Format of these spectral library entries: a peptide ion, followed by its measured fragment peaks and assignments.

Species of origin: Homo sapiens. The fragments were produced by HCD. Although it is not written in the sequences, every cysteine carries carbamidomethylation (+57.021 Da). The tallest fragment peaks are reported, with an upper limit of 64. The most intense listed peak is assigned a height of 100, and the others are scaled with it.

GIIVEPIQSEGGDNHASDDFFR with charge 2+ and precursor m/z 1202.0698
    101.072: 4 <immonium Q>
    143.119: 14 <a2+>
    171.114: 25 <b2+>
    175.120: 12 <y1+>
    183.150: 15 <int(PI-CO)>
    185.166: 18 <int(IV-CO)>
    211.145: 11 <int(PI)>
    213.161: 14 <int(IV)>
    229.119: 10 <int(VE)>
    239.176: 14
    242.151: 3 <int(IQ)>
    284.198: 100 <b3+>
    286.142: 7
    294.182: 3
    300.157: 15
    322.190: 7 <y2+>
    326.173: 3 <int(VEP)>
    327.132: 4
    339.205: 22 <int(PIQ)>
    342.204: 6 <int(IVE)>
    355.272: 8 <a4+>
    368.220: 5
    371.230: 10
    383.267: 18 <b4+>
    385.246: 3
    396.213: 5
    399.226: 12
    413.241: 10
    426.237: 3 <int(PIQS)>
    467.252: 6
    469.258: 40 <y3+>
    484.314: 5 <a5+>
    512.310: 5 <b5+>
    537.271: 5
    584.286: 38 <y4+>
    636.302: 14
    669.288: 3 <y12++>
    699.316: 7 <y5+>
    777.321: 6 <y14++>
    786.347: 22 <y6+>
    832.346: 4 <y15-H2O++>
    832.840: 18 <y15-NH3++>
    841.351: 3 <y15++>
    841.853: 4 <y15++ M+1>
    857.384: 22 <y7+>
    898.397: 3
    937.412: 4 <y17-H2O++>
    937.912: 8 <y17-NH3++>
    946.418: 22 <y17++>
    994.443: 15 <y8+>
    1001.935: 7 <y18-H2O++>
    1035.454: 4
    1091.468: 4 <y9-NH3+>
    1108.486: 36 <y9+>
    1223.512: 4 <y10+>
    1280.536: 7 <y11+>
    1337.557: 24 <y12+>
    1466.599: 8 <y13+>
    1553.631: 20 <y14+>
    1664.673: 5 <y15-NH3+>
    1681.708: 5
    1874.808: 3 <y17-NH3+>
    1875.787: 3
    1891.828: 21 <y17+>
Reliability: 99%